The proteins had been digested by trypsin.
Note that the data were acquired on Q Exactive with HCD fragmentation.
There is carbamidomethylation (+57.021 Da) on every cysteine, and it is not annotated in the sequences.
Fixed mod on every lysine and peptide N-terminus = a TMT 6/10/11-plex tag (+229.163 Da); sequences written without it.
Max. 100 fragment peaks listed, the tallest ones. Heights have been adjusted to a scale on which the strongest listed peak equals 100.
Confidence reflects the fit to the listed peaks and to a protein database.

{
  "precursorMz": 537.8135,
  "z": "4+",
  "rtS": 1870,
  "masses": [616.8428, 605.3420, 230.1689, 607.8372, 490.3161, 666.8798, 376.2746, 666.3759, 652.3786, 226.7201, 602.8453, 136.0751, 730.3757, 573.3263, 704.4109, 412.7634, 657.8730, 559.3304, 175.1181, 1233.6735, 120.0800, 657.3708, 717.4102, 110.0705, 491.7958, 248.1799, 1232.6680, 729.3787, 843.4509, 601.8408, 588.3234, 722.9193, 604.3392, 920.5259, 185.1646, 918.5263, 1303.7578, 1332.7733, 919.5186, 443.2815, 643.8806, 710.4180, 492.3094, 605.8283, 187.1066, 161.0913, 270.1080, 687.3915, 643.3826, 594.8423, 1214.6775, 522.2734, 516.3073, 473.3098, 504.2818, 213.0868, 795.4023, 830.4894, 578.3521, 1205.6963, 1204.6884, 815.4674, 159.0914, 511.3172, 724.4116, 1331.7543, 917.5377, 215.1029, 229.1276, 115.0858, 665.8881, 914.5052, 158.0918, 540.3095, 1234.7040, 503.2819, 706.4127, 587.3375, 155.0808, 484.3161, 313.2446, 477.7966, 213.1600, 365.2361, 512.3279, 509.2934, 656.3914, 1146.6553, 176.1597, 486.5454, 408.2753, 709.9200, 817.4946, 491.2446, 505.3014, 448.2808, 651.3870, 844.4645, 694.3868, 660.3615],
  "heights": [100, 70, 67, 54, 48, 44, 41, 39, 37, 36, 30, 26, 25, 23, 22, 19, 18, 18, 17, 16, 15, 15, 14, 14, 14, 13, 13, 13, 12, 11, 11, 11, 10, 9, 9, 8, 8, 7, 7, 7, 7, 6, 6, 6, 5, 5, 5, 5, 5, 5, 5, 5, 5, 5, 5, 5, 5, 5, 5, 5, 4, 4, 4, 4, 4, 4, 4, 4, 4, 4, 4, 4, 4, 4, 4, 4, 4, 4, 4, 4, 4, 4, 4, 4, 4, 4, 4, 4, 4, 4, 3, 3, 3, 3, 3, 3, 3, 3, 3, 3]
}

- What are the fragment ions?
  y1 +K 376.2746
y2 +N 490.3161
y3 +D 605.3420
y4 +V 704.4109
y5 +L 817.4946
b5^2+ 412.7634
b6^2+ +A 448.2808
b7^2+ +S 491.7958
b8^2+ +Y 573.3263
b9 +S 1232.6680
b9^2+ 616.8428
b10 +V 1331.7543
b10^2+ 666.3759
b11^2+ +L 722.9193
y3-H2O 587.3375
b9-H2O 1214.6775
b9-H2O^2+ 607.8372
b10-H2O^2+ 657.3708
a9 1204.6884
a10 1303.7578
int. VL-CO 185.1646
int. SV 187.1066
int. PD 213.0868
int. VL 213.1600
int. VD 215.1029
imm(Y) 136.0751
tag ion 230.1689
b10-H2O^2+ isotope 657.8730
b10^2+ isotope 666.8798
a9 isotope 1205.6963
b9 isotope 1233.6735

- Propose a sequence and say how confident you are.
  ILRPDASYSVLVDNK
Match probability: 99%

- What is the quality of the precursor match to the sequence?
  Taking 537.8162 as the calculated m/z, the error equals -5.0 ppm.

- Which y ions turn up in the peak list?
  y1, y2, y3, y4 and y5.

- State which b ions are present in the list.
  b5, b6, b7, b8, b9, b10 and b11.